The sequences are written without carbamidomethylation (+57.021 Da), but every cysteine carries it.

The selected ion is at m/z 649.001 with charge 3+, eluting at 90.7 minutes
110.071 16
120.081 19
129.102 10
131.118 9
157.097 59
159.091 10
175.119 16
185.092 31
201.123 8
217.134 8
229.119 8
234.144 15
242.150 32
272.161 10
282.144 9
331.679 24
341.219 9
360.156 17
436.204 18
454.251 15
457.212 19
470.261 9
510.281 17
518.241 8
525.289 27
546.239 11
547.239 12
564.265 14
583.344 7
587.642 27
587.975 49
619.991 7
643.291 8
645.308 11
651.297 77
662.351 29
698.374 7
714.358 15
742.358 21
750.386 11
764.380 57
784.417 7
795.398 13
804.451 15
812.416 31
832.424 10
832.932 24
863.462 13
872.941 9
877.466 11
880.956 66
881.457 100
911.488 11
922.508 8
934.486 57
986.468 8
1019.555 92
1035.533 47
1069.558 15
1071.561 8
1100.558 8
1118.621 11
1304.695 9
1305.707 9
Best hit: SPPPFDWVPFLHAAAHR
Confidence in the match: 99%
Molecular formula: C94H129N25O21
Monoisotopic mass: 1943.9795 Da
Backbone bonds with an ion: 11 of 16
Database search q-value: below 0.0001
Protein match: Transmembrane protein (TGME49_305810, S8G6T6)
Location: 107-123
Taxon: Toxoplasma gondii
Neutral mass: 1943.981 Da
Residues whose order the peaks leave open: P4-D6, F10-L11, A14-H16
Identified fragments:
  110.071 imm. H
  120.081 imm. F
  157.097 a2
  159.091 imm. W
  175.119 y1
  185.092 b2
  282.144 b3
  331.679 y6++
  360.156 PFD internal
  454.251 y4
  510.281 y9++
  525.289 y5
  587.642 y15+++
  587.975 y15+++ 13C
  619.991 y16+++
  643.291 PPFDW internal
  662.351 y6
  742.358 PPFDWV internal
  832.424 y14++
  880.956 y15++
  881.457 y15++ 13C
  922.508 y8
  1019.555 y9
  1118.621 y10
  1304.695 y11
  1305.707 y11 13C

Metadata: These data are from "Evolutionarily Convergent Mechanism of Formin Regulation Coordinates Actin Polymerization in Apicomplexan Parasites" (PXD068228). Sample organism: Toxoplasma gondii ME49. Sample details: strain: ME49; extract: in-gel tryptic digest. Digestion protease: trypsin. Instrument: Orbitrap Eclipse.